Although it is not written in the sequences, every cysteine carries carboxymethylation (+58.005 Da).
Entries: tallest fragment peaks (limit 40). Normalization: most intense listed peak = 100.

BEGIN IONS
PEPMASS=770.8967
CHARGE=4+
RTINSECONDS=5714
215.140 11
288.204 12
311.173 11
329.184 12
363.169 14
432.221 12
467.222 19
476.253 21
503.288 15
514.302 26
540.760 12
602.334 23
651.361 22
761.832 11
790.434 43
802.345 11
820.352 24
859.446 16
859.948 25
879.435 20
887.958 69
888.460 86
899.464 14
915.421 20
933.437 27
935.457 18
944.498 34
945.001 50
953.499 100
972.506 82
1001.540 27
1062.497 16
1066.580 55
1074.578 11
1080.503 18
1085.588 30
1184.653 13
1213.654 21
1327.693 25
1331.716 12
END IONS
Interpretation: QESYSGPALFLIGGNSQFVLPSHHPEIR (90%)
PTMs: none
Chemical formula: C140H210N38O41
Monoisotopic mass: 3079.5516 Da
Precursor mass error: +2.0 ppm
Share of listed intensity explained: 59%
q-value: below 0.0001
Stretches of unproven order: Q1-A8, G14-Q17, P21-H23, P25-E26, I27-R28
Peak annotations: y2+ (288.20); y4+ (514.30); y5+ (651.36); y8+ (972.51); y9+ (1085.59); y10+ (1184.65); y11+ (1331.72); y15++ (859.45); y16++ (887.96); y17++ (944.50); y19++ (1074.58); b8+ (820.35); b9+ (933.44); b10+ (1080.50); y16-NH3++ (879.44); b8-H2O+ (802.35); b9-H2O+ (915.42); b10-H2O+ (1062.50); internal-SQF (363.17); y15++ isotope (859.95); y16++ isotope (888.46); y17++ isotope (945.00)

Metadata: The sample was taken from Sus scrofa. Proteins were proteolysed with trypsin. Data were collected on Orbitrap Fusion.